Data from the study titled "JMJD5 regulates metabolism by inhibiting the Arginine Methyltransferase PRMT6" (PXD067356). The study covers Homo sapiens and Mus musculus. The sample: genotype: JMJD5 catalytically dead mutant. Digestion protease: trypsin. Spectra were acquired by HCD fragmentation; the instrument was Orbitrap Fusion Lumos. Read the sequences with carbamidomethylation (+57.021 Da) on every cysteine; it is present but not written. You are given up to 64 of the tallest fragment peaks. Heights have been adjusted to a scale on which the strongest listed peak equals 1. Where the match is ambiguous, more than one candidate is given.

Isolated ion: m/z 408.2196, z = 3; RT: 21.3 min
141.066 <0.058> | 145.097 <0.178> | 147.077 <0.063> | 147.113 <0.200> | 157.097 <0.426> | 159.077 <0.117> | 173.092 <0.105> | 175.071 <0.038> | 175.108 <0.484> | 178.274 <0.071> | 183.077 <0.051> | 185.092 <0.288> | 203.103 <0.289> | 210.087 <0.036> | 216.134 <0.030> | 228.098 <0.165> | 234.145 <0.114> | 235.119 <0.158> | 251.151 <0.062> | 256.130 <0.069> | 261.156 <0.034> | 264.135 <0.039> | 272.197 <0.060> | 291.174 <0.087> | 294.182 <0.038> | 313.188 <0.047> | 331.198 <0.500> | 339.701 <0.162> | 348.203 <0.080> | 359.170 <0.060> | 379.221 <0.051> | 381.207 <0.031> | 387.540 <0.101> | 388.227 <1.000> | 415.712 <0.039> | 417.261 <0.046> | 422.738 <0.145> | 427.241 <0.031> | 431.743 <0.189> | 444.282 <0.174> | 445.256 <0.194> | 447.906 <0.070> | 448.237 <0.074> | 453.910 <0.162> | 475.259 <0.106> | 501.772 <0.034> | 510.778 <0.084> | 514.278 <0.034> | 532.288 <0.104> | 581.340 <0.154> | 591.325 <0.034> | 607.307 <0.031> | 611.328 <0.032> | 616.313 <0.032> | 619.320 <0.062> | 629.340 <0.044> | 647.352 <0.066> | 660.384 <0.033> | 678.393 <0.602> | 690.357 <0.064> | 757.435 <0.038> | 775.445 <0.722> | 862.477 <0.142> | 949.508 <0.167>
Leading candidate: TTASSPPHLPSK - 99%
Theoretical neutral mass: 1221.6354 Da
From protein: Probable ubiquitin carboxyl-terminal hydrolase MINDY-4 (MINDY4, Q4G0A6)
Residues: 285-296
Organism: Homo sapiens
Stretches of unproven order: none
Labelled peaks:
m/z 141.066: int. AS-H2O
m/z 145.097: int. TA-CO
m/z 147.077: int. SS-CO
m/z 147.113: y(1)
m/z 157.097: y(3)-H2O^2
m/z 159.077: int. AS
m/z 173.092: int. TA
m/z 175.071: int. SS
m/z 175.108: a(2)
m/z 185.092: b(2)-H2O
m/z 203.103: b(2)
m/z 216.134: y(2)-H2O
m/z 234.145: y(2)
m/z 235.119: int. PH
m/z 251.151: int. HL
m/z 256.130: b(3)-H2O
m/z 291.174: y(5)^2
m/z 313.188: y(3)-H2O
m/z 331.198: y(3)
m/z 339.701: y(6)^2
m/z 348.203: int. PHL
m/z 379.221: y(7)-H2O^2
m/z 388.227: y(7)^2
m/z 422.738: y(8)-H2O^2
m/z 431.743: y(8)^2
m/z 444.282: y(4)
m/z 445.256: int. PPHL
m/z 475.259: y(9)^2
m/z 501.772: y(10)-H2O^2
m/z 510.778: y(10)^2
m/z 532.288: int. PHLPS
m/z 581.340: y(5)
m/z 629.340: int. PPHLPS
m/z 660.384: y(6)-H2O
m/z 678.393: y(6)
m/z 757.435: y(7)-H2O
m/z 775.445: y(7)
m/z 862.477: y(8)
m/z 949.508: y(9)